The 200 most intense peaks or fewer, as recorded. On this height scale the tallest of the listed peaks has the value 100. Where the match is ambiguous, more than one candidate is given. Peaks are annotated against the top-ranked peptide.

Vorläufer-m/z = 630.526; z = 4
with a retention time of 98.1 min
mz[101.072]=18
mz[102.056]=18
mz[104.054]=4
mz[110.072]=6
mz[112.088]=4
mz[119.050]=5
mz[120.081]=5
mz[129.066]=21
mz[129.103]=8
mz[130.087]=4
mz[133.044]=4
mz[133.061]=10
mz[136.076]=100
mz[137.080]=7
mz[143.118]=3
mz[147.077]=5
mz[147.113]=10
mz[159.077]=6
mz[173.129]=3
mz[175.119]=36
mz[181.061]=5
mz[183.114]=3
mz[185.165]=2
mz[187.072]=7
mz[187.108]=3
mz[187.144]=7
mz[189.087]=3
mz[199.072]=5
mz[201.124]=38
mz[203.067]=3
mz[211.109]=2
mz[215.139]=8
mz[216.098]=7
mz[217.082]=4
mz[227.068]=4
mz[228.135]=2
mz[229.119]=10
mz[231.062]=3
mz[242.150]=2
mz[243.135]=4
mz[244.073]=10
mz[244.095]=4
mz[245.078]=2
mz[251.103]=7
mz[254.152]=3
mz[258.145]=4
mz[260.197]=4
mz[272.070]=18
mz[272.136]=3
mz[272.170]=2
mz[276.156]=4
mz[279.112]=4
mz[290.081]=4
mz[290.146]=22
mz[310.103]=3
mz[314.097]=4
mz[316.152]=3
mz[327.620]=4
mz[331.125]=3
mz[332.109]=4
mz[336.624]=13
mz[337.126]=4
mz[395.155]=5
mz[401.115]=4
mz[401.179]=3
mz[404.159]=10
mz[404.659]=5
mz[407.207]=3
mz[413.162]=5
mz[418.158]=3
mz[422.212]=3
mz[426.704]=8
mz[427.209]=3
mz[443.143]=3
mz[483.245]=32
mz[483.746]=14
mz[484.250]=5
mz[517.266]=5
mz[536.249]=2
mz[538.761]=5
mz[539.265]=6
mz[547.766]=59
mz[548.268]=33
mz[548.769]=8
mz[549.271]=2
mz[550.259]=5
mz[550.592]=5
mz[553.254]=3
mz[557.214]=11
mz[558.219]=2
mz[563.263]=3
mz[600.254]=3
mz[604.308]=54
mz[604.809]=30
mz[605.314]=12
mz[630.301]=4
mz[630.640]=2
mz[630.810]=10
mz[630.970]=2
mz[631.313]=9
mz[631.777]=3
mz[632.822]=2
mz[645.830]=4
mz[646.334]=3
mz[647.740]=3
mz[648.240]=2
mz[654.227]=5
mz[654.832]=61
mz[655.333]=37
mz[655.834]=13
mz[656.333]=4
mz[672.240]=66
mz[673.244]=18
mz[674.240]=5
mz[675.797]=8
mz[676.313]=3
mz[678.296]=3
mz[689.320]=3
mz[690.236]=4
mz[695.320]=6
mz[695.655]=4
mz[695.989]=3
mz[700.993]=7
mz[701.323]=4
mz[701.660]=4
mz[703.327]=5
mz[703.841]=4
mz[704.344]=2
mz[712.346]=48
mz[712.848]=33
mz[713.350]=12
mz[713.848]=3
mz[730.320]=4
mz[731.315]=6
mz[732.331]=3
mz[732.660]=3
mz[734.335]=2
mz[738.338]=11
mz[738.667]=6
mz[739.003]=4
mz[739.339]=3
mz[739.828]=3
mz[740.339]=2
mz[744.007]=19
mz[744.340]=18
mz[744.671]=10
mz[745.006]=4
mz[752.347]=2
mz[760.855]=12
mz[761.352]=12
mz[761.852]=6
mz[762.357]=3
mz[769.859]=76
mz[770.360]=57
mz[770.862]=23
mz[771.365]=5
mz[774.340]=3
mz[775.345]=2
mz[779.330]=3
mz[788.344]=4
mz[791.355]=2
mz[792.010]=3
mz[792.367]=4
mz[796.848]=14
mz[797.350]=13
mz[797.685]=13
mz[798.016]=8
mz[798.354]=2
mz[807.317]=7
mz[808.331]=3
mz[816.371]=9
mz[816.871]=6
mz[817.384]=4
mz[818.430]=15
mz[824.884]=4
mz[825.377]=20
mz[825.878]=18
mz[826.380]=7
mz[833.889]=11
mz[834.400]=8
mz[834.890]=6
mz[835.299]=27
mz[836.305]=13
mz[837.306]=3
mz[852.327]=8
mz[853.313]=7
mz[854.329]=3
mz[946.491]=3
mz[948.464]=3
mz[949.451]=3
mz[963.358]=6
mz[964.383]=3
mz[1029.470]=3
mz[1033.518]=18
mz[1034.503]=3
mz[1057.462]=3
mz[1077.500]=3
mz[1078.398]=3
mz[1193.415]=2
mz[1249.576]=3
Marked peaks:
175.12 y_1+ +R
290.15 y_2+ +D
426.70 y_6++
483.25 y_7++ +L
547.77 y_8++ +E
604.31 y_9++ +L
654.83 y_10++ +T
712.35 y_11++ +D
769.86 y_12++ +D
833.89 y_13++ +Q
700.99 y_16+++ +RDY
744.01 y_17+++ +E
290.08 b_2+ +EC[Carbamidomethyl]
853.31 b_6+
272.14 y_2-H2O+
401.18 y_3-H2O+
948.46 y_7-NH3+
1077.50 y_8-NH3+
538.76 y_8-H2O++
645.83 y_10-H2O++
760.86 y_12-H2O++
824.88 y_13-H2O++
825.38 y_13-NH3++
272.07 b_2-H2O+
401.12 b_3-H2O+
557.21 b_4-H2O+
279.11 b_4-H2O++
672.24 b_5-H2O+
336.62 b_5-H2O++
835.30 b_6-H2O+
418.16 b_6-H2O++
963.36 b_7-H2O+
1078.40 b_8-H2O+
1193.42 b_9-H2O+
647.74 b_10-H2O++
964.38 b_15-NH3++
102.06 a_1+
187.14 internal TL-CO
189.09 internal DT-CO
199.07 internal DT-H2O
203.07 internal DD-CO
215.14 internal TL
216.10 internal QD-CO
217.08 internal DT
227.07 internal ED-H2O
231.06 internal DD
243.14 internal LE
244.10 internal QD
245.08 internal ED
314.10 internal DDT-H2O
332.11 internal DDT
563.26 internal RDYQ
101.07 imm Q
112.09 imm R-NH3
133.04 imm C(cam)
136.08 imm Y
137.08 imm Y M+1
337.13 b_5-H2O++ M+1
427.21 y_6++ M+1
483.75 y_7++ M+1
484.25 y_7++ M+2
539.27 y_8-H2O++ M+1
548.27 y_8++ M+1
548.77 y_8++ M+2
549.27 y_8++ M+3
558.22 b_4-H2O+ M+1
604.81 y_9++ M+1
605.31 y_9++ M+2
646.33 y_10-H2O++ M+1
648.24 b_10-H2O++ M+1
655.33 y_10++ M+1
655.83 y_10++ M+2
656.33 y_10++ M+3
673.24 b_5-H2O+ M+1
701.32 y_16+++ M+1
701.66 y_16+++ M+2
712.85 y_11++ M+1
713.35 y_11++ M+2
713.85 y_11++ M+3
744.34 y_17+++ M+1
744.67 y_17+++ M+2
745.01 y_17+++ M+3
761.35 y_12-H2O++ M+1
761.85 y_12-H2O++ M+2
762.36 y_12-H2O++ M+3
770.36 y_12++ M+1
770.86 y_12++ M+2
771.37 y_12++ M+3
825.88 y_13-NH3++ M+1
826.38 y_13-NH3++ M+2
836.31 b_6-H2O+ M+1
837.31 b_6-H2O+ M+2
Likeliest peptide: EC[Carbamidomethyl]ERDYQDDTLELYNREDR - very high
Modified residues: carbamidomethylation on C2
Chemical formula: C102H155N31O42S
Calculated mass: 2518.0667 Da
Share of listed intensity explained: 69%
Observed mass: 2518.075 Da

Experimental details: The sample comes from Homo sapiens. Proteolysis was carried out with trypsin. Fragmentation used: HCD.